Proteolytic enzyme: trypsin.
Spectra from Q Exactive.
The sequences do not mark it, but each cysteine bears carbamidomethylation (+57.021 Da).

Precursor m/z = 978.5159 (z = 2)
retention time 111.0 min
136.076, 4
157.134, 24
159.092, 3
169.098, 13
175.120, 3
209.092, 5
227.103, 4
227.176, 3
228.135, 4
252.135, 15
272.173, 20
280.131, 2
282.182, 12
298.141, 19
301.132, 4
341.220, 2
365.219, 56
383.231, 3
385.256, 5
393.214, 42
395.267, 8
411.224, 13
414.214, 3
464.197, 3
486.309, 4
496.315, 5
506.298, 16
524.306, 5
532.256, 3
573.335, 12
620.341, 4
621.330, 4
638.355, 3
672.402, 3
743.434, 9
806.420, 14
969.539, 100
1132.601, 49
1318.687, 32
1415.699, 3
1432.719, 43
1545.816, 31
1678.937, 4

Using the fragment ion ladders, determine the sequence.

A neutral mass of 1955.017 Da follows from the precursor at m/z 978.5159 with charge 2+.

y ions in order from the C-terminus, measured from water plus a proton (19.018):
y1 175.120: +156.102 = R
y2 272.173: +97.053 = P
y3 385.256: +113.083 = L/I
y4 486.309: +101.053 = T
y5 573.335: +87.026 = S
y6 672.402: +99.067 = V
y7 743.434: +71.032 = A
y9 969.539: +226.105 = a gap that fits E + P (order open)
y10 1132.601: +163.062 = Y
y11 1318.687: +186.086 = W
y12 1432.719: +114.032 = N
y13 1545.816: +113.097 = L/I
Difference between MH+ and the last y ion: 410.21 = residues not identified by this step

b series, reading in from the N-terminus, initial value a proton (1.007):
b2 227.103: +226.096 = a gap that fits E + P (order open)
b3 298.141: +71.038 = A
b4 411.224: +113.083 = L/I
b5 524.306: +113.082 = L/I
b6 638.355: +114.049 = N

Together the steps give (226.096 Da)ALLNWY(226.105 Da)AVSTLPR, with each open stretch written as its mass. L stands for leucine or isoleucine, which have the same mass.

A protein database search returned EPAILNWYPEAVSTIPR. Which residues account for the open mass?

226.096 = EP (calculated 226.095)
226.105 = PE (calculated 226.095)
Peptide mass: 1955.015 Da (calculated).

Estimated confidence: near certain, 99%
What each peak is: {"immonium Y": 136.076, "immonium W": 159.092, "int(PA)": 169.098, "y1": 175.120, "b2-H2O": 209.092, "b2": 227.103, "int(IL)": 227.176, "int(LN)": 228.135, "y2": 272.173, "b3-H2O": 280.131, "int(PAI)": 282.182, "b3": 298.141, "int(NW)": 301.132, "int(ILN)": 341.220, "a4": 383.231, "y3": 385.256, "b4-H2O": 393.214, "int(PAIL)": 395.267, "b4": 411.224, "int(LNW)": 414.214, "int(NWY)": 464.197, "y4": 486.309, "a5": 496.315, "b5-H2O": 506.298, "b5": 524.306, "y5": 573.335, "b6-H2O": 620.341, "b6-NH3": 621.330, "b6": 638.355, "y6": 672.402, "y7": 743.434, "b7-H2O": 806.420, "y9": 969.539, "y10": 1132.601, "y11": 1318.687, "y12-NH3": 1415.699, "y12": 1432.719, "y13": 1545.816}